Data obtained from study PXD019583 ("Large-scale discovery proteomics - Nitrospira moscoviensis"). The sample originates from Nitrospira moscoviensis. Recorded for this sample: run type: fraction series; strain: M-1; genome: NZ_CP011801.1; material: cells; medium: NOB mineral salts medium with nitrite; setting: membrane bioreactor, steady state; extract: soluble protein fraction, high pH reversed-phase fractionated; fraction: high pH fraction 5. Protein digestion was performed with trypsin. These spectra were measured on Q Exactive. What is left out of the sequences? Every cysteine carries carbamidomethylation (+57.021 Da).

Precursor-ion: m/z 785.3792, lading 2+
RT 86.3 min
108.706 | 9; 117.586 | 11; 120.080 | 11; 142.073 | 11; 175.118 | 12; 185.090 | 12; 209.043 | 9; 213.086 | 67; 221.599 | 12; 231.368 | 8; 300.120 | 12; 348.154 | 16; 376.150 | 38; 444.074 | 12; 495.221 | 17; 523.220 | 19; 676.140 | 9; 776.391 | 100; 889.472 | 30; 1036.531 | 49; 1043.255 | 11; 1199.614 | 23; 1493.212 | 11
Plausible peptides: {"ASPDYFLPEEFVR": "90%"}
PTMs: none
Formula: C74H104N16O22
Theoretical neutral mass: 1568.7511 Da
Precursor mass error: -4.6 ppm
Matched intensity: 73%
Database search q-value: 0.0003
From protein: FAD-binding FR-type domain-containing protein (NITMOv2_1592, A0A0K2GAL9)
Taxon: Nitrospira moscoviensis
Neutral mass: 1568.744 Da
Peak labels:
immonium F	120.080
y1	175.118
internal SP	185.090
internal PD	213.086
internal SPD	300.120
internal PDY	376.150
internal PDYF	523.220
y6	776.391
y7	889.472
y8	1036.531
y9	1199.614